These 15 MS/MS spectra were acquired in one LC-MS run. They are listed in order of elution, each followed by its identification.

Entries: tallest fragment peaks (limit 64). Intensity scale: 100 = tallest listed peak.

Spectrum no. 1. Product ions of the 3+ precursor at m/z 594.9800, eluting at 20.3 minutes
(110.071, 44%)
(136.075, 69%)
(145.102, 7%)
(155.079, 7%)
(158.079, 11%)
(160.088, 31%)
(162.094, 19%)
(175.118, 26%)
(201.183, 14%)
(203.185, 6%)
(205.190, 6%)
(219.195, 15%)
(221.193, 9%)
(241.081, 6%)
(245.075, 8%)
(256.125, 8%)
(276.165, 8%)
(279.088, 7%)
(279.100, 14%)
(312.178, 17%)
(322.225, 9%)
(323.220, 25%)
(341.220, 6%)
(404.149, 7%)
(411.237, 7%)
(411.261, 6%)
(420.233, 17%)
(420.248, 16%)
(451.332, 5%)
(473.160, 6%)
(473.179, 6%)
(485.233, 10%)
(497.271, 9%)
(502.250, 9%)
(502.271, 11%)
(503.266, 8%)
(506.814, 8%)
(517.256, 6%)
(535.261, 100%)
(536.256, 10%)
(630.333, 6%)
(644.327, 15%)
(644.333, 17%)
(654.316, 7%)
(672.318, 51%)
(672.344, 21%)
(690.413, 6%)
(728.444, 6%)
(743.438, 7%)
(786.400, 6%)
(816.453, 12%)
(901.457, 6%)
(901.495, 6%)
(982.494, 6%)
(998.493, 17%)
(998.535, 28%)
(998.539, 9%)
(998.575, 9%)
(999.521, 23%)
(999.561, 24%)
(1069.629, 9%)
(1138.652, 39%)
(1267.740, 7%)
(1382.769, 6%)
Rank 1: [iTRAQ8plex]-DDHIPGTLQPETR
Probability correct: 99%
Modifications: an iTRAQ 8-plex tag on the N-terminus
Mass error: -1.9 ppm
Precursor neutral mass: 1781.918 Da
Matched peaks: 110.071: Imm-H, 175.118: y1, 276.165: y2, 420.233: b1, 485.233: y4-NH3, 497.271: int. PGTLQ, 502.271: y4, 517.256: b2-H2O, 535.261: b2, 630.333: y5, 644.333: a3, 654.316: b3-H2O, 672.318: b3, 901.457: y8, 998.535: y9

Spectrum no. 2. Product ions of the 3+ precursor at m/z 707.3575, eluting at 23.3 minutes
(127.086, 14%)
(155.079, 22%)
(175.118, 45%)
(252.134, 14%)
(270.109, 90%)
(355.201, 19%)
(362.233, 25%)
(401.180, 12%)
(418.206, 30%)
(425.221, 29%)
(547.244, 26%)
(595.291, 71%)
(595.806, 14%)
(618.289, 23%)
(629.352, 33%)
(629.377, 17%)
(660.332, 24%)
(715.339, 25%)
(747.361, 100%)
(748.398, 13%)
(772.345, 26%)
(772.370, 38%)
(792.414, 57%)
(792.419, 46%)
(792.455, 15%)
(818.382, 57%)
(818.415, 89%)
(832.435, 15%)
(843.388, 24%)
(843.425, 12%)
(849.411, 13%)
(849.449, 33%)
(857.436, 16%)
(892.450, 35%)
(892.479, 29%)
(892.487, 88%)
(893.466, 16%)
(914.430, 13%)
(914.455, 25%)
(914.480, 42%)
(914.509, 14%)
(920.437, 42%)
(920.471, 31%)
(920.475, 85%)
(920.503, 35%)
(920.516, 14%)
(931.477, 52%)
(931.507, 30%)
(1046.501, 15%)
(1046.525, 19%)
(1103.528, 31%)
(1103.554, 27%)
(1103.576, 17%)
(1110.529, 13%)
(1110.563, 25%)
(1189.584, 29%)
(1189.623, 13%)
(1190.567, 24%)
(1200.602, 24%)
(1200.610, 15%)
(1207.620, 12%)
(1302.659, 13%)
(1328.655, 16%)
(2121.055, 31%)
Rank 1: [iTRAQ8plex]-RESDGAPGDLASLENER
Probability correct: 99%
Modifications: an iTRAQ 8-plex tag on the N-terminus
Mass error: +2.7 ppm
Precursor neutral mass: 2119.051 Da
Matched peaks: 175.118: y1, 270.109: int. PGD, 401.180: y3-NH3, 418.206: y3, 425.221: b5++, 547.244: y4, 595.291: b9++, 660.332: y5, 747.361: y6, 792.414: b4, 818.415: y7, 843.425: b14-NH3++, 849.449: b5, 892.479: a6, 914.455: y8-NH3, 920.475: b6, 931.477: y8, 1046.501: y9, 1103.528: y10, 1189.584: b9, 1200.602: y11, 1302.659: b10, 1328.655: y13

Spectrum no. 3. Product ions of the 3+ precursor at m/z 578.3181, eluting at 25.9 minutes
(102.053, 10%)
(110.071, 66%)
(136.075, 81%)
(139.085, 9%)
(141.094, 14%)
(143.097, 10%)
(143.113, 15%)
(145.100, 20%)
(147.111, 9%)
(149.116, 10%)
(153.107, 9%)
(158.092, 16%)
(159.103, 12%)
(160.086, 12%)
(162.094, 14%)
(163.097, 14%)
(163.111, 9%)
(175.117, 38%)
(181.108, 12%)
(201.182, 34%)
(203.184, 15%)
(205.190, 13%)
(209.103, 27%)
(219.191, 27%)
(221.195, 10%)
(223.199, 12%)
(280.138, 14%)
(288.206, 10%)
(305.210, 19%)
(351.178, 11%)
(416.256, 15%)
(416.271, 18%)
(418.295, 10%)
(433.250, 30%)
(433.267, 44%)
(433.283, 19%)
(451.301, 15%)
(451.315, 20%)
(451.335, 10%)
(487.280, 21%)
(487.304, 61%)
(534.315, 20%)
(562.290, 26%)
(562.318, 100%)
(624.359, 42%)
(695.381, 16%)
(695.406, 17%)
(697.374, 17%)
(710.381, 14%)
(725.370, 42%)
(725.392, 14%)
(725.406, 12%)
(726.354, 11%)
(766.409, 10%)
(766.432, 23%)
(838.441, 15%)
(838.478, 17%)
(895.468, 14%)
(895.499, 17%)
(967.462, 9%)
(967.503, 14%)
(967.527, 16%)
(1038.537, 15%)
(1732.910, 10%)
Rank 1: [iTRAQ8plex]-QEYLEAAHAAGIR
Probability correct: 99%
Modifications: an iTRAQ 8-plex tag on the N-terminus
Mass error: +6.6 ppm
Precursor neutral mass: 1731.932 Da
Matched peaks: 110.071: Imm-H, 136.075: Imm-Y, 158.092: y1-NH3, 175.117: y1, 181.108: int. AH-CO, 209.103: int. AH, 280.138: int. AAH, 288.206: y2, 305.210: cleaved tag, 351.178: int. AAHA, 416.256: y4, 433.267: b1, 487.304: y5, 534.315: a2, 562.318: b2, 624.359: y6, 695.406: y7, 697.374: a3, 725.370: b3, 766.432: y8, 895.468: y9, 967.503: b5, 1038.537: b6

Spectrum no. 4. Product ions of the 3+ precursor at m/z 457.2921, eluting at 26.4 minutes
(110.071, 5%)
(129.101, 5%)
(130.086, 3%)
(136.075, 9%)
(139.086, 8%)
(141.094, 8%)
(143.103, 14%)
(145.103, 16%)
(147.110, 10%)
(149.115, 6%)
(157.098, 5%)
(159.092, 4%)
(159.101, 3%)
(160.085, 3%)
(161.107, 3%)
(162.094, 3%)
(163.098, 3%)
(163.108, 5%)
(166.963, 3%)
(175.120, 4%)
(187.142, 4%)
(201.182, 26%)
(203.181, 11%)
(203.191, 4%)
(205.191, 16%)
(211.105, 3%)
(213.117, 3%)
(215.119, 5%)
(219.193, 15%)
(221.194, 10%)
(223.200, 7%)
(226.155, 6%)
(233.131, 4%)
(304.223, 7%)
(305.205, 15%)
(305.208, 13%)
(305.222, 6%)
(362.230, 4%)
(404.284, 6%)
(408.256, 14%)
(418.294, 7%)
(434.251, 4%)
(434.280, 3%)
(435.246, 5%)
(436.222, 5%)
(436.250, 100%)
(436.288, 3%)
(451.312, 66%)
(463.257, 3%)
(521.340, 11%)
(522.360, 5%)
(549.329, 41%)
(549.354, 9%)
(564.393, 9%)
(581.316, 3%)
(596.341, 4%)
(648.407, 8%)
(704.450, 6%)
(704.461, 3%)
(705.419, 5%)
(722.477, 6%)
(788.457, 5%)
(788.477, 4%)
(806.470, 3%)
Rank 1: [iTRAQ8plex]-MIVGTLK[iTRAQ8plex]
Probability correct: 99%
Modifications: an iTRAQ 8-plex tag on the N-terminus and an iTRAQ 8-plex tag on K7
Mass error: -5.8 ppm
Precursor neutral mass: 1368.854 Da
Matched peaks: 129.101: int. VG-CO, 157.098: int. VG, 305.208: cleaved tag, 408.256: a1, 434.280: y1-NH3, 436.250: b1, 451.312: y1, 521.340: a2, 549.329: b2, 564.393: y2, 648.407: b3, 704.461: y4-H2O, 705.419: b4, 722.477: y4, 788.457: b5-H2O, 806.470: b5

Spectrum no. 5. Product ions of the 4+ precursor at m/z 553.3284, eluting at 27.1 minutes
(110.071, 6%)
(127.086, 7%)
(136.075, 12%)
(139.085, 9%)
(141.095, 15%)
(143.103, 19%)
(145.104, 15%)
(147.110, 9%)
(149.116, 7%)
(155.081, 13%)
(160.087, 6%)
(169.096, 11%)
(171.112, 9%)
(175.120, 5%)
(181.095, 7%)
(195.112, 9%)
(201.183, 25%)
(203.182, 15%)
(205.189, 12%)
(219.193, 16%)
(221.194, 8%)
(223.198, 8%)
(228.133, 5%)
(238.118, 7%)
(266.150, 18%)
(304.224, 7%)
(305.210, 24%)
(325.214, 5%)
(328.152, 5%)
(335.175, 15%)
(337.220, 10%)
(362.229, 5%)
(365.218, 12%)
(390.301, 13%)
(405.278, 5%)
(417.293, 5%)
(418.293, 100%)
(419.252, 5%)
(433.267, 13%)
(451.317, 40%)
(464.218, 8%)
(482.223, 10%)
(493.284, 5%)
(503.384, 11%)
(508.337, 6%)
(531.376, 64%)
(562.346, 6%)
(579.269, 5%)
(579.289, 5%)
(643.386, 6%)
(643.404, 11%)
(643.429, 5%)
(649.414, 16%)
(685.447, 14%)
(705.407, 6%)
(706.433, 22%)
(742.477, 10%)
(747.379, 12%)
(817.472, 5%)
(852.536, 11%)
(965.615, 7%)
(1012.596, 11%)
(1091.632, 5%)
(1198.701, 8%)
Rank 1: [iTRAQ8plex]-LLPGPTEPPAVQGPTK[iTRAQ8plex]
Probability correct: 90%
Modifications: an iTRAQ 8-plex tag on the N-terminus and an iTRAQ 8-plex tag on K16
Mass error: -3.9 ppm
Precursor neutral mass: 2209.284 Da
Matched peaks: 266.150: int. PPA, 305.210: cleaved tag, 325.214: y3++, 365.218: int. LPGP, 390.301: a1, 418.293: b1, 451.317: y1, 482.223: int. PGPTE, 503.384: a2, 531.376: b2, 579.269: int. PGPTEP, 649.414: y3, 685.447: b4, 706.433: y4, 817.472: y5-NH3, 1012.596: b7, 1091.632: b8-H2O, 1198.701: y9

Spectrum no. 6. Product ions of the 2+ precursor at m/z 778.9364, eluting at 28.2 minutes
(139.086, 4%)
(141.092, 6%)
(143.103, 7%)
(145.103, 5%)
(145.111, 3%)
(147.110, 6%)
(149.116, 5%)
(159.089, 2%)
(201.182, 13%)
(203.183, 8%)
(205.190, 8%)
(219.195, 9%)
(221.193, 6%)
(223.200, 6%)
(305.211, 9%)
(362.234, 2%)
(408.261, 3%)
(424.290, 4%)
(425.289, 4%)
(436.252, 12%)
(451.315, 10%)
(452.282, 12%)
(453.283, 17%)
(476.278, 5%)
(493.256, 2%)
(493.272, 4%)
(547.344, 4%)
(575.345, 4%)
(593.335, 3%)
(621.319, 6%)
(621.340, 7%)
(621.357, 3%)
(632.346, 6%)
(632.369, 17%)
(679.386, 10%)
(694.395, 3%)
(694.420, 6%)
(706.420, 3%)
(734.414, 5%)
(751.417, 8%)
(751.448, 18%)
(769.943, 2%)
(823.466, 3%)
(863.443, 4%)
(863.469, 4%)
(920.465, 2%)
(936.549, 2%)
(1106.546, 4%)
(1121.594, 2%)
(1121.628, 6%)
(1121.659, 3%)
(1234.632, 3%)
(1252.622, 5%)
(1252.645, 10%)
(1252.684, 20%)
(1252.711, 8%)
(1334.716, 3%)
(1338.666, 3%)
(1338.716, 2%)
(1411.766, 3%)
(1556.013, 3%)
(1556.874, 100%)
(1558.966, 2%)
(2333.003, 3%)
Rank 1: [iTRAQ8plex]-MGQLEGWK[iTRAQ8plex]
Probability correct: 99%
Modifications: an iTRAQ 8-plex tag on the N-terminus and an iTRAQ 8-plex tag on K8
Mass error: -3.8 ppm
Precursor neutral mass: 1555.858 Da
Matched peaks: 159.089: Imm-W, 305.211: cleaved tag, 408.261: a1, 436.252: b1, 451.315: y1, 493.272: b2, 593.335: a3, 621.340: b3, 694.420: y3, 706.420: a4, 734.414: b4, 769.943: p-H2O++, 823.466: y4, 863.469: b5, 920.465: b6, 936.549: y5, 1106.546: b7, 1121.628: y7, 1556.874: p

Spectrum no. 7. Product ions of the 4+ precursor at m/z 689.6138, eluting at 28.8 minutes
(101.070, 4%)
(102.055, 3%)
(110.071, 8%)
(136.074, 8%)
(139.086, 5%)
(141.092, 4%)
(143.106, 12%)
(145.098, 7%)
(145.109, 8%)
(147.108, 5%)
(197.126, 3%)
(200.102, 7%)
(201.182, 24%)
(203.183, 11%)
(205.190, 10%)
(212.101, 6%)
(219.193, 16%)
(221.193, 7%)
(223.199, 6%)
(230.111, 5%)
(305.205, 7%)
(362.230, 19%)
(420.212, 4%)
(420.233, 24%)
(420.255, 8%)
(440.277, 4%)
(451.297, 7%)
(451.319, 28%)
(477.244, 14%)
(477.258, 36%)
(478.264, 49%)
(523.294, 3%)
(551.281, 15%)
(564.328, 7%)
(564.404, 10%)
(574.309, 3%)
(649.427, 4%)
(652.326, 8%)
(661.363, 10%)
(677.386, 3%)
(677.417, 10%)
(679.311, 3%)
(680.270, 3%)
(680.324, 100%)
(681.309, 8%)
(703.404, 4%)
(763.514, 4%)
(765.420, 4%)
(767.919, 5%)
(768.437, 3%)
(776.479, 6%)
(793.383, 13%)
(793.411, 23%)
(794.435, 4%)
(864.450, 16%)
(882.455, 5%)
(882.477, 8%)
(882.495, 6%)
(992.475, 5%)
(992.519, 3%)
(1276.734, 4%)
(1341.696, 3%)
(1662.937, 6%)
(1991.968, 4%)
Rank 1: [iTRAQ8plex]-DMEIAQTQEEVREEAQLK[iTRAQ8plex]
Probability correct: 99%
Modifications: an iTRAQ 8-plex tag on the N-terminus and an iTRAQ 8-plex tag on K18
Mass error: -2.1 ppm
Precursor neutral mass: 2754.426 Da
Matched peaks: 101.070: Imm-Q, 102.055: Imm-E, 451.319: y1, 523.294: a2, 551.281: b2, 564.404: y2, 652.326: a3, 680.324: b3, 703.404: y9++, 767.919: y10++, 793.411: b4, 864.450: b5, 882.477: y12++, 992.519: b6

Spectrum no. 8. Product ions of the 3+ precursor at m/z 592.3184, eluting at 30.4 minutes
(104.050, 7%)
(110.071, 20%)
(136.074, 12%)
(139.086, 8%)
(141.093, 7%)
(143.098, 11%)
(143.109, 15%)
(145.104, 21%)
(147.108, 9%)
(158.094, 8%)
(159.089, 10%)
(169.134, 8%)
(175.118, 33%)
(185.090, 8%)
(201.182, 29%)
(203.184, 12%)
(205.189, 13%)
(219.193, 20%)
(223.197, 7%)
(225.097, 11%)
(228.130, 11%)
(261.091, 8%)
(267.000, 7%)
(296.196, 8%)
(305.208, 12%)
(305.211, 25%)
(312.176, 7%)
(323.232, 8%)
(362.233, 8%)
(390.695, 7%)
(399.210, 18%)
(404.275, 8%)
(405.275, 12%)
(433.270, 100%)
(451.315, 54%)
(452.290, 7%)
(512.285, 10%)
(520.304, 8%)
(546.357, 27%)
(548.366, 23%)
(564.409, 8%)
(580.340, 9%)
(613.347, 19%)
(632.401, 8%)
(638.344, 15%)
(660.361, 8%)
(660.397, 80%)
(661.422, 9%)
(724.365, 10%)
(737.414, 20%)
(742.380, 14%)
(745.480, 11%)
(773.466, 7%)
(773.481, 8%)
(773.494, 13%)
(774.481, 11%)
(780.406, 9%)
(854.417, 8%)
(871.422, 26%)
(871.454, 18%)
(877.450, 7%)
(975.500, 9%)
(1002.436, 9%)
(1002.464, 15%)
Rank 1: [iTRAQ8plex]-QLNLMEETLSHR
Probability correct: 99%
Modifications: an iTRAQ 8-plex tag on the N-terminus
Mass error: -0.9 ppm
Precursor neutral mass: 1773.933 Da
Matched peaks: 104.050: Imm-M, 110.071: Imm-H, 158.094: y1-NH3, 175.118: y1, 225.097: int. SH, 261.091: int. ME, 305.211: cleaved tag, 312.176: y2, 399.210: y3, 405.275: a1, 433.270: b1, 512.285: y4, 546.357: b2, 613.347: y5, 632.401: a3, 660.397: b3, 724.365: y6-H2O, 742.380: y6, 745.480: a4, 773.481: b4, 871.422: y7, 1002.464: y8

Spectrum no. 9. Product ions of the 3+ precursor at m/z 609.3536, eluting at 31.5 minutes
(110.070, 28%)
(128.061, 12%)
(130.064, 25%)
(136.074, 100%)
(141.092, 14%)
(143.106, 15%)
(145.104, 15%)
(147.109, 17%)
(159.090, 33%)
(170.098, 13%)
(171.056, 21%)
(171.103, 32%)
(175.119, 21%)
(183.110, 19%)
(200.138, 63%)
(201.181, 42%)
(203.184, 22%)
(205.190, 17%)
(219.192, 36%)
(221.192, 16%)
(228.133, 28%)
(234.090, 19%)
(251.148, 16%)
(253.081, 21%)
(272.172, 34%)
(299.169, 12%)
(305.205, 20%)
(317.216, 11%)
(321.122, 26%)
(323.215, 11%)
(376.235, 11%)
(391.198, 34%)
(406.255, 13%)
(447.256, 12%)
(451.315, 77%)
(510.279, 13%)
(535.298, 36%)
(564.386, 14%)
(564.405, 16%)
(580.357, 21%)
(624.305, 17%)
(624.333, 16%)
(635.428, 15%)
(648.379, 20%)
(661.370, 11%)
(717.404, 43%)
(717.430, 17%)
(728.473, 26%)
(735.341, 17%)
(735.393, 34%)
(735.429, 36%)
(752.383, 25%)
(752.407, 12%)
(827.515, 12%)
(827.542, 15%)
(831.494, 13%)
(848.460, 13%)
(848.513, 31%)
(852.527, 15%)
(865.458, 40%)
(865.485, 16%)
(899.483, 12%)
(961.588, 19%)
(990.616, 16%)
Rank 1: [iTRAQ8plex]-TELSLLLQNTHPR
Probability correct: 99%
Modifications: an iTRAQ 8-plex tag on the N-terminus
Mass error: +1.4 ppm
Precursor neutral mass: 1825.039 Da
Matched peaks: 110.070: Imm-H, 175.119: y1, 272.172: y2, 406.255: b1, 510.279: y4, 535.298: b2, 624.333: y5, 648.379: b3, 717.404: b4-H2O, 735.341: y6-NH3, 735.429: b4, 752.383: y6, 848.513: b5, 865.458: y7, 961.588: b6

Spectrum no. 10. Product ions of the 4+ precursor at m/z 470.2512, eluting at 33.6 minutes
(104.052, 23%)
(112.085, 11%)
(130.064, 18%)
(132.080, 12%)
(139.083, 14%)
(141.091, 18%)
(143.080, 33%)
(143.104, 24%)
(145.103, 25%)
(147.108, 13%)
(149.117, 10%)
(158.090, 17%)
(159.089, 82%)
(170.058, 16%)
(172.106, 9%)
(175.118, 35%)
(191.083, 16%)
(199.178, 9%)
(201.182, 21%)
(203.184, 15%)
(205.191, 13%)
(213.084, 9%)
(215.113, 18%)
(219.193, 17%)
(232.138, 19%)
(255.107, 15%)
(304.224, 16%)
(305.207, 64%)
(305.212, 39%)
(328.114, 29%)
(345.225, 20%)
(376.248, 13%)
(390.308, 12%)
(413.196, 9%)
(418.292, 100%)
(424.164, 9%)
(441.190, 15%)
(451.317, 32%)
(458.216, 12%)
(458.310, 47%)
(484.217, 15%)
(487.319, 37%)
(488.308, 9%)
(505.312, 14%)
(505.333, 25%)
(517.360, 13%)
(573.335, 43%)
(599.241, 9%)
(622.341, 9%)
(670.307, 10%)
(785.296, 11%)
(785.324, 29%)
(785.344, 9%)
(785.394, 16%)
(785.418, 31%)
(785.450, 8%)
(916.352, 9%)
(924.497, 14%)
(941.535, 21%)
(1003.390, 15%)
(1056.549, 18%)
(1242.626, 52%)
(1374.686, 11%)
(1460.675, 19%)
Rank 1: [iTRAQ8plex]-LSMWDRPDDLIGR
Probability correct: 99%
Modifications: an iTRAQ 8-plex tag on the N-terminus
Mass error: -0.8 ppm
Precursor neutral mass: 1876.976 Da
Matched peaks: 104.052: Imm-M, 158.090: y1-NH3, 159.089: Imm-W, 175.118: y1, 215.113: y2-NH3, 232.138: y2, 305.212: cleaved tag, 328.114: int. PDD, 345.225: y3, 390.308: a1, 418.292: b1, 458.216: int. WDR, 458.310: y4, 484.217: int. DRPD, 487.319: b2-H2O, 505.333: b2, 573.335: y5, 785.418: y7, 924.497: y8-NH3, 941.535: y8, 1056.549: y9, 1242.626: y10, 1460.675: y12

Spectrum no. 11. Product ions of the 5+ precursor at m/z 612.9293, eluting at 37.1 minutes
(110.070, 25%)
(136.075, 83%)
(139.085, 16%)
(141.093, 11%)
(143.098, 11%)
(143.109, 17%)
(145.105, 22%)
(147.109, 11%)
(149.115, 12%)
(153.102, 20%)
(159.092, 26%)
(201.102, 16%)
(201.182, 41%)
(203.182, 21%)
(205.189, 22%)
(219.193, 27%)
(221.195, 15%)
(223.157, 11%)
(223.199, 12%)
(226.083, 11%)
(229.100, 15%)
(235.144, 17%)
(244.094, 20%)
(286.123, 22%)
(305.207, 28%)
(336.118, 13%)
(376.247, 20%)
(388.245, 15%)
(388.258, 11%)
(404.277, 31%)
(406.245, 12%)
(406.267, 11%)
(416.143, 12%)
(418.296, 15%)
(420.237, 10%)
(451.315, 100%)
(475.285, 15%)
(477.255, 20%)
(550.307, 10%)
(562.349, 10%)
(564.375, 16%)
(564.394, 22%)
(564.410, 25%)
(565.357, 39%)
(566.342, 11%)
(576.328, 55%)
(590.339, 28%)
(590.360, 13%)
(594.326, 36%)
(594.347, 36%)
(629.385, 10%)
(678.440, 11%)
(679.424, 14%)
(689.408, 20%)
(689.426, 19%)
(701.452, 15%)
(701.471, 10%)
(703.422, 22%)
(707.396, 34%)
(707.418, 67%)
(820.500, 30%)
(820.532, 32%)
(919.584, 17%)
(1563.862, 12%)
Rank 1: [iTRAQ8plex]-TSTLIVYGDQDPMGLTSFEHLK[iTRAQ8plex]
Probability correct: 90%
Modifications: an iTRAQ 8-plex tag on the N-terminus and an iTRAQ 8-plex tag on K22
Mass error: +0.1 ppm
Precursor neutral mass: 3059.610 Da
Matched peaks: 110.070: Imm-H, 136.075: Imm-Y, 336.118: int. YGD, 406.267: b1, 451.315: y1, 475.285: b2-H2O, 564.394: y2, 566.342: a3, 576.328: b3-H2O, 594.347: b3, 679.424: a4, 689.408: b4-H2O, 701.452: y3, 707.418: b4, 820.500: b5, 919.584: b6, 1563.862: y11

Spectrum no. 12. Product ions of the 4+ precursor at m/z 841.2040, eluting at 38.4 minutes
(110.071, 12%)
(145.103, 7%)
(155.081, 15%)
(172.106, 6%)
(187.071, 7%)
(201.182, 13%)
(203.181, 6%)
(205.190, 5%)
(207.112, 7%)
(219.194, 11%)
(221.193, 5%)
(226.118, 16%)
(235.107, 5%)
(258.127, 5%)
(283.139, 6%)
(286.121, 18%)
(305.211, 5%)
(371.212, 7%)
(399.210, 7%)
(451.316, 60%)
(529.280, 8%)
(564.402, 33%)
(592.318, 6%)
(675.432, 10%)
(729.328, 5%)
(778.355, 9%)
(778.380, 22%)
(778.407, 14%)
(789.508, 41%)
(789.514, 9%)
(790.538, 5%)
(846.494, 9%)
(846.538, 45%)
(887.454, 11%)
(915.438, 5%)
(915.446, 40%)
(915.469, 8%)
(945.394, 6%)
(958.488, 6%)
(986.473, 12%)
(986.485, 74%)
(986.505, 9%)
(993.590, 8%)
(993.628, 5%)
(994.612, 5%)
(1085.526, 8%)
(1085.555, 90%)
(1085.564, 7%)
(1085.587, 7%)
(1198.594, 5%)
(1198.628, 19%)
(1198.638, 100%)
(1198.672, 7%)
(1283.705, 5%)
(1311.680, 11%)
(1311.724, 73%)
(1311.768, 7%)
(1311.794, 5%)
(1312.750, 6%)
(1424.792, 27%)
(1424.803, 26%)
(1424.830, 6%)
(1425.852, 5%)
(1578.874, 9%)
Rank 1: [iTRAQ8plex]-TGEGEHAVLLLPGMLGSGETDFGPQIK[iTRAQ8plex]
Probability correct: 99%
Modifications: an iTRAQ 8-plex tag on the N-terminus and an iTRAQ 8-plex tag on K27
Mass error: +0.6 ppm
Precursor neutral mass: 3360.787 Da
Matched peaks: 110.071: Imm-H, 155.081: int. PG, 187.071: int. GE, 226.118: int. PQ, 283.139: int. GPQ, 286.121: int. PGM, 305.211: cleaved tag, 451.316: y1, 564.402: y2, 592.318: b3, 675.432: y3-NH3, 778.380: b5, 789.514: y4, 846.538: y5, 887.454: a6, 915.446: b6, 958.488: a7, 986.485: b7, 993.590: y6, 1085.555: b8, 1198.638: b9, 1283.705: y22-H2O++, 1311.724: b10, 1424.803: b11, 1578.874: b13

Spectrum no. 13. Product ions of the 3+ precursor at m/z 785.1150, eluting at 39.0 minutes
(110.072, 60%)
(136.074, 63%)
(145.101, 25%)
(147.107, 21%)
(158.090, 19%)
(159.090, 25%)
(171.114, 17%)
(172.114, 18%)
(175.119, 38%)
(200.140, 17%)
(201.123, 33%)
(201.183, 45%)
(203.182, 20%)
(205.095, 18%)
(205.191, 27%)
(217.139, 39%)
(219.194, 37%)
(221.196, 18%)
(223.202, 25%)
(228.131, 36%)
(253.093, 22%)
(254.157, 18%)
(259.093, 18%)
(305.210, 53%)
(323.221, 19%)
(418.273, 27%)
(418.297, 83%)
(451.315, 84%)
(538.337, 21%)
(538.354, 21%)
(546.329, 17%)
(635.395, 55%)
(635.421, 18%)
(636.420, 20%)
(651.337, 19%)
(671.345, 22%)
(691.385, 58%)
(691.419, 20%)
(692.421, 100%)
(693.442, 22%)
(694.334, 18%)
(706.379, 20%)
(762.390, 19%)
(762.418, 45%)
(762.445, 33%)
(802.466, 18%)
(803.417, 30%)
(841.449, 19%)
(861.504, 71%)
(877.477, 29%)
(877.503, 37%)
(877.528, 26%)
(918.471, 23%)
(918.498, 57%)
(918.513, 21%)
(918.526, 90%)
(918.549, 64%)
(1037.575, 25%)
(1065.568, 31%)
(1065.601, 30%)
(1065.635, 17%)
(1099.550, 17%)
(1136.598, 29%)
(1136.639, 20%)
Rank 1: [iTRAQ8plex]-IASDAVGFALNLGQGPSK[iTRAQ8plex]
Probability correct: 99%
Modifications: an iTRAQ 8-plex tag on the N-terminus and an iTRAQ 8-plex tag on K18
Mass error: -1.3 ppm
Precursor neutral mass: 2352.323 Da
Matched peaks: 305.210: cleaved tag, 418.297: b1, 451.315: y1, 538.354: y2, 635.395: y3, 691.385: b4, 692.421: y4, 762.418: b5, 802.466: y5-H2O, 861.504: b6, 877.503: y6, 918.526: b7, 1065.601: b8, 1136.639: b9

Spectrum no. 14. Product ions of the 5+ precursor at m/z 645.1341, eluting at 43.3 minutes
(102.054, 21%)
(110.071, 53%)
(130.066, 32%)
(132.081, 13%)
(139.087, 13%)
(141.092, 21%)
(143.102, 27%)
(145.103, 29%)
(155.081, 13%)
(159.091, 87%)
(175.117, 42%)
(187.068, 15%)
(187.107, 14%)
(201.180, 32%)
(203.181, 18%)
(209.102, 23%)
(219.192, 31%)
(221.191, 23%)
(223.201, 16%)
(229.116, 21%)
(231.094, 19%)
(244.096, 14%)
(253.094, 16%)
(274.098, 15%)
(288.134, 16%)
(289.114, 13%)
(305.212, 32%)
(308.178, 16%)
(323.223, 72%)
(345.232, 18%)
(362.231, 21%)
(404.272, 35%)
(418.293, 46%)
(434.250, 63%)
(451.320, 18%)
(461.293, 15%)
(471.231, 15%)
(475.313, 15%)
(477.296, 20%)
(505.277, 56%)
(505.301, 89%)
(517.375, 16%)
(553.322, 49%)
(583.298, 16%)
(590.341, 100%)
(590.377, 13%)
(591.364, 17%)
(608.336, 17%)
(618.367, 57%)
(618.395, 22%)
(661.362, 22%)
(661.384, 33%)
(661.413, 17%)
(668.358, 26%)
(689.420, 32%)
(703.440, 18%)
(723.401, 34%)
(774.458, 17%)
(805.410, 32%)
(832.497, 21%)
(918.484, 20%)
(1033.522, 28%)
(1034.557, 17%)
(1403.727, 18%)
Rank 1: [iTRAQ8plex]-EALAESGELLDVWTELQDIHDAHGLR
Probability correct: 90%
Modifications: an iTRAQ 8-plex tag on the N-terminus
Mass error: +1.1 ppm
Precursor neutral mass: 3220.634 Da
Matched peaks: 102.054: Imm-E, 110.071: Imm-H, 159.091: Imm-W, 175.117: y1, 305.212: cleaved tag, 434.250: b1, 477.296: a2, 505.301: b2, 553.322: y5, 590.377: a3, 618.367: b3, 668.358: y6, 689.420: b4, 805.410: y7, 918.484: y8, 1033.522: y9, 1403.727: y12

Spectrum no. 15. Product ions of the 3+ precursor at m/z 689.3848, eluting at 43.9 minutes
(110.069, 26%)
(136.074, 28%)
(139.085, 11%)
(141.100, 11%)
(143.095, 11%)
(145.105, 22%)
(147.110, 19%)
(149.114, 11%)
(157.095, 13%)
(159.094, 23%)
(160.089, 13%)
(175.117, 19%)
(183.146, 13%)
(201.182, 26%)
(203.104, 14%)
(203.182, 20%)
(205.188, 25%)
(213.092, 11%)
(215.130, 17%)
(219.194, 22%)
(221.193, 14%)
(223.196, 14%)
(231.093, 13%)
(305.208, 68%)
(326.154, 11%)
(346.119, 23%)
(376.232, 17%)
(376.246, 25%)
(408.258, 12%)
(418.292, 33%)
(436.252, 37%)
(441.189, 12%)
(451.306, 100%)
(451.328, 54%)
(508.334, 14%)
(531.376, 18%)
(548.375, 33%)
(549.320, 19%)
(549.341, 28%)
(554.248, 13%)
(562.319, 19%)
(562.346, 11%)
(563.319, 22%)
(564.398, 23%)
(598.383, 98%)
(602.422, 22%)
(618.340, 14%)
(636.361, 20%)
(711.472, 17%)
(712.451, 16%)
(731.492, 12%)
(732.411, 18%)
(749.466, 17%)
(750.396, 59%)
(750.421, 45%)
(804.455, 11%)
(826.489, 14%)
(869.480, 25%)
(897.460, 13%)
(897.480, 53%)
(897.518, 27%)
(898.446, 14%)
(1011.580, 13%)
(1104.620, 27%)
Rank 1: [iTRAQ8plex]-MLSNFLTEDLFK[iTRAQ8plex]
Probability correct: 99%
Modifications: an iTRAQ 8-plex tag on the N-terminus and an iTRAQ 8-plex tag on K12
Mass error: -2.6 ppm
Precursor neutral mass: 2065.133 Da
Matched peaks: 408.258: a1, 436.252: b1, 549.341: b2, 598.383: y2, 636.361: b3, 711.472: y3, 732.411: b4-H2O, 750.396: y10-H2O++, 750.421: b4, 826.489: y4, 869.480: a5, 897.480: b5

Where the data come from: The sample derives from Felis catus. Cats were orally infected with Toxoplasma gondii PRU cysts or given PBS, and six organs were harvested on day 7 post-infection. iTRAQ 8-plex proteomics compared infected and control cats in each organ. Sample details: time: 7 days post-infection. Proteins were proteolysed with trypsin. Instrument | TripleTOF 5600.